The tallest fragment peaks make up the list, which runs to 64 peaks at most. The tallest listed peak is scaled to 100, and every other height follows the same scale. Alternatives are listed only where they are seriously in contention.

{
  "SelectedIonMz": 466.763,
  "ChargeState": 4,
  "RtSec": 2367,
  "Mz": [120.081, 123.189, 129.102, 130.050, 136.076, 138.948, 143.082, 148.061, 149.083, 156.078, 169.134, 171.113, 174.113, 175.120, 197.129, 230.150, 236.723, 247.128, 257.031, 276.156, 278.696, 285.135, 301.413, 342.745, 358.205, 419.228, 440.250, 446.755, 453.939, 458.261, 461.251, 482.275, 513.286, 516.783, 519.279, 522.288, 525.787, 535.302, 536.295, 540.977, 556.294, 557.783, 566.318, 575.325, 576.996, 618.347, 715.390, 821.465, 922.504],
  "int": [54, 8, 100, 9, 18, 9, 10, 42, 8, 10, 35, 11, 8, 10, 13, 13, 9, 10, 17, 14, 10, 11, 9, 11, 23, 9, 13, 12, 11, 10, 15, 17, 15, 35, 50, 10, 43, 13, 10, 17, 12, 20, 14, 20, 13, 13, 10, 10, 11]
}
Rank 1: DKHKIAGAAASVPVAATKE
Confidence: 0.99
Other contenders: -
Mods: none | Formula: C81H138N24O26 | Share of listed intensity explained: 50% | Backbone bonds with an ion: 10 of 18 | Measured neutral mass: 1863.023 Da
Peak labels: 148.06 is y1, 276.16 is y2, 519.28 is y5, 618.35 is y6, 358.21 is y7^2, 522.29 is y11^2, 540.98 is y17^3, 821.47 is b8, 446.76 is b9^2, 482.28 is b10^2, 525.79 is b11^2, 575.33 is b12^2, 130.05 is y1-H2O, 513.29 is y11-H2O^2, 516.78 is b11-H2O^2, 566.32 is b12-H2O^2, 143.08 is int. AA, 169.13 is int. VP-CO, 171.11 is int. VA, 197.13 is int. VP, 230.15 is int. TK, 440.25 is int. PVAAT

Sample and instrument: The sample was prepared from Trichoplusia ni. Experimental condition: strain: High Five cells; material: purified recombinant human UBR4/KCMF1/CALM1 complex with copurified insect proteins; extract: HisTrap affinity and size-exclusion purification. Enzyme used for proteolysis: Asp-N. These are HCD spectra acquired on Orbitrap Exploris 480.